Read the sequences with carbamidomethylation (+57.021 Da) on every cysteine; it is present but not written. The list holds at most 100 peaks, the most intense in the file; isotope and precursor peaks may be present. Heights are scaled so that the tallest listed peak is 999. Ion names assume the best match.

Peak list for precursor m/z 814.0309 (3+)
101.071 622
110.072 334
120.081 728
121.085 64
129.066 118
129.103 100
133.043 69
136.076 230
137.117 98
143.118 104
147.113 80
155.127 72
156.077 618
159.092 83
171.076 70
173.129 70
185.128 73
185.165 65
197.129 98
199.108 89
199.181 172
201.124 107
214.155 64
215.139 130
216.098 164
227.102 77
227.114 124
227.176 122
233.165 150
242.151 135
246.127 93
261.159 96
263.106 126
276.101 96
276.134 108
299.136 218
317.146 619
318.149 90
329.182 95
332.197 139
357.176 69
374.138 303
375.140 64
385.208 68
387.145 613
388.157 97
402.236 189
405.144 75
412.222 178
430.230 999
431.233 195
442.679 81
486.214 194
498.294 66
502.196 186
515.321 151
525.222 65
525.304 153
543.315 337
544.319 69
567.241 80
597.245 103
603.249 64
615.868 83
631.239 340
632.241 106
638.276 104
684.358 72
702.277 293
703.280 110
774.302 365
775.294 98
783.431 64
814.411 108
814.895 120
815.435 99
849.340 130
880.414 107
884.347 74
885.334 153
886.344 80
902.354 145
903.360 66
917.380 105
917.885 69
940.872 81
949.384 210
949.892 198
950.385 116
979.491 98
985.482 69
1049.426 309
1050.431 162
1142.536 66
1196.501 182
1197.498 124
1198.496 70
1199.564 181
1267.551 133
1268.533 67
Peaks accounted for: 156.077 (y1 +H), 227.114 (y2 +A), 387.145 (y3 +C), 486.214 (y4 +V), 774.302 (y6 +CQ), 902.354 (y7 +Q), 1049.426 (y8 +F), 525.222 (y8²⁺), 1196.501 (y9 +F), 949.384 (y15²⁺), 317.146 (b3 +TSQ), 430.230 (b4 +L), 543.315 (b5 +I), 597.245 (y5-NH3), 885.334 (y7-NH3), 940.872 (y15-NH3²⁺), 171.076 (b2-H2O), 299.136 (b3-H2O), 412.222 (b4-H2O), 525.304 (b5-H2O), 402.236 (a4), 515.321 (a5), 199.108 (internal-PE-CO), 199.181 (internal-LI-CO), 214.155 (internal-QL-CO), 216.098 (internal-SQ), 227.102 (internal-PE), 227.176 (internal-LI), 242.151 (internal-QL), 276.101 (internal-M[Oxidation]Q), 276.134 (internal-FQ), 329.182 (internal-SQL), 374.138 (internal-PEM[Oxidation]), 405.144 (internal-EM[Oxidation]Q), 502.196 (internal-PEM[Oxidation]Q), 631.239 (internal-PEM[Oxidation]QE), 702.277 (internal-PEM[Oxidation]QEA), 101.071 (imm. Q), 110.072 (imm. H), 120.081 (imm. F), 133.043 (imm. C(cam)), 121.085 (imm. F 13C), 318.149 (b3 13C), 375.140 (internal-PEM[Oxidation] 13C), 431.233 (b4 13C), 544.319 (b5 13C), 632.241 (internal-PEM[Oxidation]QE 13C), 703.280 (internal-PEM[Oxidation]QEA 13C), 886.344 (y7-NH3 13C), 903.360 (y7 13C), 949.892 (y15²⁺ 13C), 1050.431 (y8 13C), 1197.498 (y9 13C), 1198.496 (y9 13C2)
Top hit: TSQLIPEM[Oxidation]QEAFFQCQVCAH
Probability: 0.99
Modifications: oxidation on M8 | Molecular formula: C104H158N28O34S3 | Theoretical neutral mass: 2439.0657 Da | Precursor mass error: +2.1 ppm | Backbone bonds with an ion: 11 of 19 | Neutral mass: 2439.071 Da | Residues whose order the peaks leave open: T1-Q3, P6-A11, C15-Q16

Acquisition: The sample under study is from Homo sapiens. Conditions of this sample: material: formalin-fixed paraffin-embedded tumor tissue; clinical group: diffuse large B-cell lymphoma; mixed: patient tumor and super-SILAC cell line standard; extract: tryptic peptides, strong anion exchange fractionation. Frag. method: HCD.